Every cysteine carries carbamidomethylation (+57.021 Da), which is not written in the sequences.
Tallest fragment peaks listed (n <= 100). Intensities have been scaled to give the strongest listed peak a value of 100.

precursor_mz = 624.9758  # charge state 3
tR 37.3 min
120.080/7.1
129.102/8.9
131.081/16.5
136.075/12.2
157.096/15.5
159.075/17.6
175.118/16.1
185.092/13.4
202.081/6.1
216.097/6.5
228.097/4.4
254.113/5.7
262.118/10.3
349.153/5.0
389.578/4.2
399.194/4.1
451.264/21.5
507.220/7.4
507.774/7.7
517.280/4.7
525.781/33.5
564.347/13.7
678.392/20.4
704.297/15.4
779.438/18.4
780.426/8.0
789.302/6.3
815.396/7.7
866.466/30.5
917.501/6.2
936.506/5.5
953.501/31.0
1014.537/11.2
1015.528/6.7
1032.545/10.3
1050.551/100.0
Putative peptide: ASSNFNTTPSSTNLYIR
Match confidence: 99%
Theoretical neutral mass: 1871.9014 Da | Explained intensity: 82% | Bonds covered: 10 of 16 | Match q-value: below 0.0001 | Protein match: RRM domain-containing protein (sup-26, D5MCQ5) | Protein's organism: Caenorhabditis elegans | Measured neutral mass: 1871.906 Da
Labelled peaks:
ion	m/z
y1 +R	175.118
y3 +YI	451.264
y4 +L	564.347
y5 +N	678.392
y6 +T	779.438
y7 +S	866.466
y8 +S	953.501
y9 +P	1050.551
y9 2+	525.781
b2 +AS	159.075
b5 +SNF	507.220
y9-H2O	1032.545
b3-H2O	228.097
b7-H2O	704.297
a2	131.081
PS-CO internal	157.096
PS internal	185.092
SN internal	202.081
NT internal	216.097
NF internal	262.118
imm F	120.080
imm Y	136.075

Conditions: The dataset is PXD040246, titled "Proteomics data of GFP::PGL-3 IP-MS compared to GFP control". The sample originates from Caenorhabditis elegans. Conditions of this sample: material: embryos; treatment: heat stress (26 °C); extract: GFP-Trap immunoprecipitation. Digestion: trypsin. Fragmentation by HCD; spectra measured on Orbitrap Exploris 480.